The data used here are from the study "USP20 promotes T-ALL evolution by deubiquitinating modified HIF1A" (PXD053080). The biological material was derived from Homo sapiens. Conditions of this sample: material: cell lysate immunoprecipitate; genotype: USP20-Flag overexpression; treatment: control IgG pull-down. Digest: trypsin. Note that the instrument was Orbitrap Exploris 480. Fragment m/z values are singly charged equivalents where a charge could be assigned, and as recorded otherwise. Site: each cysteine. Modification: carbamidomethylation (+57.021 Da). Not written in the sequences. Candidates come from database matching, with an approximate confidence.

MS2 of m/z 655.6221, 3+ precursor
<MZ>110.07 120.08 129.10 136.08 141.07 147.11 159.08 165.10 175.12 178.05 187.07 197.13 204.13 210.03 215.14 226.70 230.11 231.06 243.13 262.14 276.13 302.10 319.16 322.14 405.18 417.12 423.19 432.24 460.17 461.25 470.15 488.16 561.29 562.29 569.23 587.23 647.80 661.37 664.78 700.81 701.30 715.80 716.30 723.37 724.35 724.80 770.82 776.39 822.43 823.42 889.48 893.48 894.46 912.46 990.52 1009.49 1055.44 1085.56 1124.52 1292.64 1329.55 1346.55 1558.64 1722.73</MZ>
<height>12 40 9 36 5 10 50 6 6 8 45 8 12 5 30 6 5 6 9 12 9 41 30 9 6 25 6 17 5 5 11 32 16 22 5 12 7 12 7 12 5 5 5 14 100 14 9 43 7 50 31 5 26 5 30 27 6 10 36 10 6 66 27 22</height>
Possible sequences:
  ELFQTPGHTEESMTDDK | highly likely, 90%
PTMs: none
Elemental formula: C82H125N21O33S
Theoretical neutral mass: 1963.8469 Da
Matched intensity: 22%
Bond coverage: 5 of 16
Source protein: Proliferation marker protein Ki-67 (MKI67, P46013)
Species: Homo sapiens
Identified fragments: 110.07 -> immonium H; 120.08 -> immonium F; 129.10 -> y1-H2O; 147.11 -> y1; 215.14 -> a2; 243.13 -> b2; 262.14 -> y2; 664.78 -> y12-H2O^2; 715.80 -> y13-NH3^2; 1055.44 -> y9; 1329.55 -> y12-NH3; 1346.55 -> y12; 1558.64 -> y14-NH3; 1722.73 -> y15